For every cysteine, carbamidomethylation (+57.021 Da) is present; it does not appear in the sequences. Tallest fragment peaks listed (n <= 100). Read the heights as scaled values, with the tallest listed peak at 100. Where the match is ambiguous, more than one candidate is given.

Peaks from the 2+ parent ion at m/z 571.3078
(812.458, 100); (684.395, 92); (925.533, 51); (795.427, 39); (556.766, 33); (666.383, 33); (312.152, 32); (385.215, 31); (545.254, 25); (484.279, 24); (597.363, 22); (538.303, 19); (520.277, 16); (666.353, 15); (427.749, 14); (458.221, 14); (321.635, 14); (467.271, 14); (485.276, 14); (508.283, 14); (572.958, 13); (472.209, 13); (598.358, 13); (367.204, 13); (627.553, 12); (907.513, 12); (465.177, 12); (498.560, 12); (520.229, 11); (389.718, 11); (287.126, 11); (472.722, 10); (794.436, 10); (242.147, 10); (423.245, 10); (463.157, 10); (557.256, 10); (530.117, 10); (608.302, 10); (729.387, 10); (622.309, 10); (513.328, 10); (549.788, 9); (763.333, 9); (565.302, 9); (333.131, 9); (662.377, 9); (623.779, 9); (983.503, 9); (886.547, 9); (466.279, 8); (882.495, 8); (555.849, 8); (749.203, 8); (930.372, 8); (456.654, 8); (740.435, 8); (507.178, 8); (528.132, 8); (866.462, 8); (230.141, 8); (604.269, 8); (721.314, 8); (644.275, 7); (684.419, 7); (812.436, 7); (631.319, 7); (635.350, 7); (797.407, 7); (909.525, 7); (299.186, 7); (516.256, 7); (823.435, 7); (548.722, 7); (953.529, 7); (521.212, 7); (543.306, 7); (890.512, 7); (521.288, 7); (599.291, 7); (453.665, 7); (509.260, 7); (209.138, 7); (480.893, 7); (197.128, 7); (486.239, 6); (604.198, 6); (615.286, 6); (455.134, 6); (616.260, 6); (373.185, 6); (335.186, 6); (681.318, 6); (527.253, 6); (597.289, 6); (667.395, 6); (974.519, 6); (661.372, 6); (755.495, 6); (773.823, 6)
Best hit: DTLQSLVHTK
Reliability: 0.99
Elemental formula: C49H84N14O17
Calculated mass: 1140.6139 Da
Intensity explained: 40%
Bonds covered: 6 of 9
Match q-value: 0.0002
Measured neutral mass: 1140.601 Da
Cleavage: one end was not made by the enzyme
Peak labels: y5²⁺ at 299.19; b3-H2O at 312.15; y3-H2O at 367.20; y3 at 385.22; b4 at 458.22; y4-H2O at 466.28; y4 at 484.28; b5 at 545.25; y5 at 597.36; y6-H2O at 666.38; y6 at 684.40; y7-H2O at 794.44; y7-NH3 at 795.43; y7 at 812.46; y8-H2O at 907.51; y8 at 925.53

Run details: Experimental condition: organism: Macaca fascicularis; material: sperm. Enzymatic digestion was performed using trypsin. Source instrument: timsTOF Pro.